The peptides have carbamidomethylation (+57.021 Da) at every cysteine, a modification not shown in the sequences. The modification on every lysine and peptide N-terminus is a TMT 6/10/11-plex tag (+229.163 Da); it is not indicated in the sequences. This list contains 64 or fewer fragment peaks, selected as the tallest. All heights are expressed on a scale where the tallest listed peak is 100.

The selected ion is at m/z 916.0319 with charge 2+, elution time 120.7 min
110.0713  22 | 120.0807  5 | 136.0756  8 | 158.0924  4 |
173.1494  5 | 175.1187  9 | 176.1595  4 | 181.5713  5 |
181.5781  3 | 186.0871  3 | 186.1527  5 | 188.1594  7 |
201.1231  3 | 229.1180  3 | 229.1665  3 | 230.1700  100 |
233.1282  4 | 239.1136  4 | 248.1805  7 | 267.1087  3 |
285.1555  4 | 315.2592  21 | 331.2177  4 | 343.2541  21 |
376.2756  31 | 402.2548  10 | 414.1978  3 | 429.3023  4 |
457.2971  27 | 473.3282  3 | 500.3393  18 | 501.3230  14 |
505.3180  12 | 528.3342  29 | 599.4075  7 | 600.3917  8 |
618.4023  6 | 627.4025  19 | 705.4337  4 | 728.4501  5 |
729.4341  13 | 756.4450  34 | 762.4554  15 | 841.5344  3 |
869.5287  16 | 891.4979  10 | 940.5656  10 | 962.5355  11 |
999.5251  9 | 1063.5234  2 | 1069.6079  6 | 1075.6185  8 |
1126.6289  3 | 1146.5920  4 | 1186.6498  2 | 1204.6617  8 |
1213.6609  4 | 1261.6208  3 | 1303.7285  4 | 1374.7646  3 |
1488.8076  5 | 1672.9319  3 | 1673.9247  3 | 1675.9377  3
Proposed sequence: INAVELAEGSLEK
How sure: secure
Could also be: -
Theoretical neutral mass: 1830.0504 Da; Precursor error: -0.6 ppm; Bond coverage: 12 of 12; Species: Mus musculus; Neutral mass: 1830.049 Da
Assigned peaks: 158.0924 (int NA-CO), 186.0871 (int NA), 201.1231 (int SL), 229.1180 (int VE), 230.1700 (intact tag), 285.1555 (int NAV), 315.2592 (a1+), 343.2541 (b1+), 376.2756 (y1+), 414.1978 (int NAVE), 429.3023 (a2+), 457.2971 (b2+), 500.3393 (a3+), 505.3180 (y2+), 528.3342 (b3+), 599.4075 (a4+), 600.3917 (y3-H2O+), 618.4023 (y3+), 627.4025 (b4+), 705.4337 (y4+), 728.4501 (a5+), 756.4450 (b5+), 762.4554 (y5+), 841.5344 (a6+), 869.5287 (b6+), 891.4979 (y6+), 940.5656 (b7+), 962.5355 (y7+), 1069.6079 (b8+), 1075.6185 (y8+), 1126.6289 (b9+), 1186.6498 (y9-H2O+), 1204.6617 (y9+), 1213.6609 (b10+), 1303.7285 (y10+), 1374.7646 (y11+), 1488.8076 (y12+)

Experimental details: The sample was prepared from Mus musculus. Experimental condition: strain: C57BL/6J background; material: hippocampus; time: postnatal day 20; extract: total proteome (phospho-enrichment flow-through), high-pH reversed-phase fraction; tmt mix: 5 control and 5 Ndr1/2 double knockout hippocampi; fraction: high-pH fraction 4. The proteins underwent trypsin digestion. Instrument: Orbitrap Eclipse; fragmentation: HCD.